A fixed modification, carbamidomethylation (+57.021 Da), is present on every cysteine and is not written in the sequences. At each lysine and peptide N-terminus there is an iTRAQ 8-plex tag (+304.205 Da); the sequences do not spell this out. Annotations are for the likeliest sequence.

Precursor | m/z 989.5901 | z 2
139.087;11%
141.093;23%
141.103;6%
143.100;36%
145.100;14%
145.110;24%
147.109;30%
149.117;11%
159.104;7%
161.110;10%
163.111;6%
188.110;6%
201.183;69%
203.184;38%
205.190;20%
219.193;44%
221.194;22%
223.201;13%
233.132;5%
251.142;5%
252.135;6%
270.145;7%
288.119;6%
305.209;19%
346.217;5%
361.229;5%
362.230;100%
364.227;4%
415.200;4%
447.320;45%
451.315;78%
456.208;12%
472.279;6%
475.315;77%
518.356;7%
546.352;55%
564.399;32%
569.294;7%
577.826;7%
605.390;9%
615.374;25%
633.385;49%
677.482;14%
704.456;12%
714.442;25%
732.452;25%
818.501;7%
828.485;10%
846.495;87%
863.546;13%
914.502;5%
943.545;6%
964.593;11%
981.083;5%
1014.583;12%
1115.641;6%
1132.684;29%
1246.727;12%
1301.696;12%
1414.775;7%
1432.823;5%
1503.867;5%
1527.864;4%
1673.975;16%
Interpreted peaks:
y1 +K 451.315
y2 +L 564.399
y3 +I 677.482
y5 +GE 863.546
y6 +T 964.593
y8 +PA 1132.684
y9 +N 1246.727
y11 +SV 1432.823
y12 +A 1503.867
b1 +G 362.230
b2 +I 475.315
b3 +A 546.352
b4 +S 633.385
b5 +V 732.452
b6 +N 846.495
b7 +P 943.545
b8 +A 1014.583
b9 +T 1115.641
b11 +GE 1301.696
b12 +I 1414.775
b13 +L 1527.864
b4-H2O 615.374
b5-H2O 714.442
b6-H2O 828.485
a2 447.320
a3 518.356
a4 605.390
a5 704.456
a6 818.501
p-NH3(2+) 981.083
int. PAT-H2O 252.135
int. PAT 270.145
int. TGE 288.119
int. PATGE 456.208
int. PATGEI 569.294
tag ion 305.209
Match: GIASVNPATGEILK (near certain, 99%)
Chemical formula: C74[13C]14H152N22[15N]2O26
Mass error: -3.2 ppm
Intensity explained: 65%
Backbone bonds with an ion: 12 of 13
Precursor neutral mass: 1977.166 Da
Order not fixed by the main ion series: G10-E11

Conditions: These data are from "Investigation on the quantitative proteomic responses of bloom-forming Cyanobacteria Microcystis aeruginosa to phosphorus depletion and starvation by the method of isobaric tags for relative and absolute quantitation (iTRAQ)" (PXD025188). The sample material stems from Microcystis aeruginosa. Recorded for this sample: strain: FACHB-905; material: cells; medium: BG-11 with varied phosphorus; time: 7 days; mixed conditions: phosphorus 5.4 mg/L (2 replicates), 0.054 mg/L (3 replicates), 0 mg/L (3 replicates); fraction: SCX fraction 5. Protease used: trypsin. Note that the data were acquired on Q Exactive HF with HCD fragmentation.